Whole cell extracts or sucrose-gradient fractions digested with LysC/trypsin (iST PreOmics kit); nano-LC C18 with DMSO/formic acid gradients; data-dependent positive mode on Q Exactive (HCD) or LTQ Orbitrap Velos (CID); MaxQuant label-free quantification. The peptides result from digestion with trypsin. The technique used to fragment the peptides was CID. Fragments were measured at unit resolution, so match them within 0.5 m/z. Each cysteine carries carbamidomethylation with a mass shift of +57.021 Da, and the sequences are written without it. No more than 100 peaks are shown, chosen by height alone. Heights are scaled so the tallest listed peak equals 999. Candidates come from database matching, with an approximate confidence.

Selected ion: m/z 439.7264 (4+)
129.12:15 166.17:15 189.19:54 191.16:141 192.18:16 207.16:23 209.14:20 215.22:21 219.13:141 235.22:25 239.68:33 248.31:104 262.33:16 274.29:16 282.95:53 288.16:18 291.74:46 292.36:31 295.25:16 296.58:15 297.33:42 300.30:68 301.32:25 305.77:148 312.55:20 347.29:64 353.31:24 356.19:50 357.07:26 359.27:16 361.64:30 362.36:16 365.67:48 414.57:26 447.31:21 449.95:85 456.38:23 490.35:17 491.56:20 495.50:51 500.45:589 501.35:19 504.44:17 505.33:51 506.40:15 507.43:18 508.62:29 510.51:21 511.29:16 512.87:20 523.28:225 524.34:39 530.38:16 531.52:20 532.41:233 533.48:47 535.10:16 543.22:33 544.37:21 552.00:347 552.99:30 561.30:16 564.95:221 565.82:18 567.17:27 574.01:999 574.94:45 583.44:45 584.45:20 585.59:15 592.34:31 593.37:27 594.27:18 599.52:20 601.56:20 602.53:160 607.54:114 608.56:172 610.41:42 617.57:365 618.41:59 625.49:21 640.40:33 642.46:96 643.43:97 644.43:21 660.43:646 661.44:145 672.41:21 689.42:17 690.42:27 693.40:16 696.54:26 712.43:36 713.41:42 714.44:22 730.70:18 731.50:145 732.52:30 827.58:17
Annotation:
191.16  b2-18
209.14  b2
305.77  b6^2
449.95  y8^2
500.45  y9^2
523.28  b5
524.34  b5+i
564.95  y10-18^2
574.01  y10^2
608.56  y11-18^2
610.41  b6
617.57  y11^2
Interpretation: AHTNVSFTAPHLM[+15.9949]VSK, probability 99%
Modified residues: oxidation on M13
Chemical formula: C77H122N22O23S
Calculated mass: 1754.8774 Da
Mass error: -0.5 ppm
Bond coverage: 5 of 15
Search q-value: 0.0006
Species: Bdellovibrio bacteriovorus
Neutral mass: 1754.876 Da